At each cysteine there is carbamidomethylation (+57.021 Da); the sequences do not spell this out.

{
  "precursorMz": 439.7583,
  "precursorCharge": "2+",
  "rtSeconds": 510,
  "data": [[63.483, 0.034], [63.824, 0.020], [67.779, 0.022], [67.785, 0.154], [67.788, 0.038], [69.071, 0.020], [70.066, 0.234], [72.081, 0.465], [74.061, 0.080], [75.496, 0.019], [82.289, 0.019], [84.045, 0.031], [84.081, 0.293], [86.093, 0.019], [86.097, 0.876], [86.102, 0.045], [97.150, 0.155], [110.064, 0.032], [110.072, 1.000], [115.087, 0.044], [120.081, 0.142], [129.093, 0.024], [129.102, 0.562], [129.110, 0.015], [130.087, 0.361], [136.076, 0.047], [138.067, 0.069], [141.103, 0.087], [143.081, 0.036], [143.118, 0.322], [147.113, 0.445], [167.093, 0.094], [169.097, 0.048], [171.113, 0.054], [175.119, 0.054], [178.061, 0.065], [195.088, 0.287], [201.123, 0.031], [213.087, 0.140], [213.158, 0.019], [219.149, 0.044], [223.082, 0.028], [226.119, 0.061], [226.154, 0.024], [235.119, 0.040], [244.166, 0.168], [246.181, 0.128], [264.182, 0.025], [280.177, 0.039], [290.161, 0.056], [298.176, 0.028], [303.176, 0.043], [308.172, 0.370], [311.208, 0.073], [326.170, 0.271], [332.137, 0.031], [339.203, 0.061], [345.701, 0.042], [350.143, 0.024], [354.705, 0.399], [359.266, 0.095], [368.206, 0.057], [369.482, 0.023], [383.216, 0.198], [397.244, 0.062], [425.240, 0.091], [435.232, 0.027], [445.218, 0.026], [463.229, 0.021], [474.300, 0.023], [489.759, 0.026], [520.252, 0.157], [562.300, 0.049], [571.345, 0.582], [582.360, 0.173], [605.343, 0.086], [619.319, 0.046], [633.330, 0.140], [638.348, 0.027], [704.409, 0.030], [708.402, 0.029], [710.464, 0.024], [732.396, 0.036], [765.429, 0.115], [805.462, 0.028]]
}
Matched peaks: 110.07: imm(H); 86.10: imm(L/I); 571.35: y5; 129.10: y1-H2O; 72.08: imm(V); 147.11: y1; 354.71: y6²⁺; 308.17: b3; 130.09: y1-NH3; 143.12: a2; 84.08: imm(K-NH3); 195.09: int. GH; 326.17: int. PDI; 70.07: imm(P); 383.22: y7²⁺; 520.25: b5; 213.09: int. PD; 633.33: b6; 246.18: y2; 765.43: y7; 359.27: y3; 167.09: int. GH-CO; 425.24: int. PDIV; 605.34: a6; 290.16: b3-H2O; 171.11: b2; 345.70: y6-H2O²⁺; 235.12: int. HP; 280.18: a3; 708.40: y6; 350.14: int. HPD; 463.23: int. HPDI; 213.16: int. IV
Best match: IGHPDIVK
P(correct): 0.99
PTMs: none | Calculated mass: 877.5022 Da | Precursor error: -0.1 ppm | From protein: Vitellogenin A (VgA, A0A1L5LBJ0) | Position in protein: 136-143 | Precursor neutral mass: 877.502 Da | Stretches of unproven order: P4-D5

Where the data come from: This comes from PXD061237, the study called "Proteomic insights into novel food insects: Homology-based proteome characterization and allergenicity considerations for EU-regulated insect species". Protein digestion was performed with trypsin. Spectra were acquired on Q Exactive HF.